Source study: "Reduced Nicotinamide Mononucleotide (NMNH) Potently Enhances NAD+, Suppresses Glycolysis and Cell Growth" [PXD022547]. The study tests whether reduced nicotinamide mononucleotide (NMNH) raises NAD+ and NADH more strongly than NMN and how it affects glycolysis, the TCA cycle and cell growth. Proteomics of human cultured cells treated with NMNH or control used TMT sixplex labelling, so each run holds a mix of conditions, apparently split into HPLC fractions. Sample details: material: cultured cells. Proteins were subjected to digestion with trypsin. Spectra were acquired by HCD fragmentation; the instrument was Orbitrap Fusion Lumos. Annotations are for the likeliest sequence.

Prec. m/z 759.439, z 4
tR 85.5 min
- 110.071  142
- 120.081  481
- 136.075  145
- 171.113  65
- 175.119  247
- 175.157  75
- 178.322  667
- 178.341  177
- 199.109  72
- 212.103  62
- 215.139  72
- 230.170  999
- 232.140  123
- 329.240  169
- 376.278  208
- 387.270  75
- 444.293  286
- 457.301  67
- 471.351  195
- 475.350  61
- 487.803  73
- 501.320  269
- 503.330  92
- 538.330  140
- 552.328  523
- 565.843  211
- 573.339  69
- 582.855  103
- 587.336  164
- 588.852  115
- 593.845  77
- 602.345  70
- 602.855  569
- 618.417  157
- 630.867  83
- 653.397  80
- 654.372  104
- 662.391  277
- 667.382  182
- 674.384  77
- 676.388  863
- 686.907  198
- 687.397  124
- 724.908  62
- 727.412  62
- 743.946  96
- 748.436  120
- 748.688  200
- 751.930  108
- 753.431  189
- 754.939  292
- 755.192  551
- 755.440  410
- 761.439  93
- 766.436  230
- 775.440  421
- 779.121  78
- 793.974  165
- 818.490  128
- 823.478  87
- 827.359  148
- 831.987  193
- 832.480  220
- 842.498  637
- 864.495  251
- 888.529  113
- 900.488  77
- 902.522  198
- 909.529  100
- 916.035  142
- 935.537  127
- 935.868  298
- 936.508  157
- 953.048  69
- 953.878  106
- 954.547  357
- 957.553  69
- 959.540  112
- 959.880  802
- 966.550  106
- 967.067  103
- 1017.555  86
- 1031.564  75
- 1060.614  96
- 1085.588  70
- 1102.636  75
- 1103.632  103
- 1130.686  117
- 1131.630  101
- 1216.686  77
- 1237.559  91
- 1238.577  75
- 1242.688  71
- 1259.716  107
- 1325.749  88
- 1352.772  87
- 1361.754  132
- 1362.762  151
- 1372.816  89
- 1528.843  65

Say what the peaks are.
y_1 +R (175.119), y_2 +G (232.140), y_4 +LV (444.293), y_5 +E (573.339), y_7²⁺ +AK[TMT6plex] (501.320), y_8 +E (1130.686), y_8²⁺ (565.843), y_9 +E (1259.716), y_10 +L (1372.816), y_10²⁺ (686.907), y_12²⁺ +TI (793.974), y_13²⁺ +P (842.498), y_14²⁺ +F (916.035), y_15²⁺ +T (966.550), y_18²⁺ +NSE (1131.630), b_1 +[TMT6plex]-V (329.240), b_3²⁺ +SK[TMT6plex] (387.270), b_5²⁺ +NS (487.803), b_6 +E (1103.632), b_6²⁺ (552.328), b_7²⁺ +T (602.855), b_8²⁺ +F (676.388), b_9²⁺ +P (724.908), b_10²⁺ +T (775.440), b_11²⁺ +I (831.987), b_12²⁺ +L (888.529), b_13²⁺ +E (953.048), b_14²⁺ +E (1017.555), b_17³⁺ +AK[TMT6plex]E (864.495), b_18²⁺ +L (1352.772), y_9-NH3 (1242.688), y_15-H2O²⁺ (957.553), b_7-H2O²⁺ (593.845), b_8-H2O²⁺ (667.382), b_10-H2O²⁺ (766.436), b_11-NH3²⁺ (823.478), p-H2O⁴⁺ (754.939), p-NH3⁴⁺ (755.192), internal-PT-CO (171.113), internal-PT (199.109), internal-TI (215.139), immonium F (120.081), tag ion (230.170), p-NH3⁴⁺+i (755.440)

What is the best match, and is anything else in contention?
[TMT6plex]-VSK[TMT6plex]NSETFPTILEEAK[TMT6plex]ELVGR
P(correct): 99%
Runners-up: n/a

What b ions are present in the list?
b1, b3, b5, b6, b7, b8, b9, b10, b11, b12, b13, b14, b17 and b18.

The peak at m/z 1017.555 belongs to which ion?
You are looking at b_14²⁺ at m/z 1017.555, which corresponds to the first 14 residues (VSKNSETFPTILEE), charge 2+.

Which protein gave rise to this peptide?
Protein diaphanous homolog 1 (DIAPH1, O60610), residues 1250 to 1270.